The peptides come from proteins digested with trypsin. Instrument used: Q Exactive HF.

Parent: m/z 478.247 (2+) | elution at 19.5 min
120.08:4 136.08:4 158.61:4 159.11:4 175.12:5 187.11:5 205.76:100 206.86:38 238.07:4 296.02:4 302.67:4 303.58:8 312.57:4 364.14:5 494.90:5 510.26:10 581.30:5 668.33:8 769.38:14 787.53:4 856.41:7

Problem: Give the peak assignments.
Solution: 120.08 -> imm. F, 159.11 -> a2, 175.12 -> y1, 187.11 -> b2, 510.26 -> y4, 581.30 -> y5, 668.33 -> y6, 769.38 -> y7, 856.41 -> y8

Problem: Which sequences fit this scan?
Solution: VSTSAFSTR (very high)

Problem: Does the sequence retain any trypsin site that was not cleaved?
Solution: Count: 0.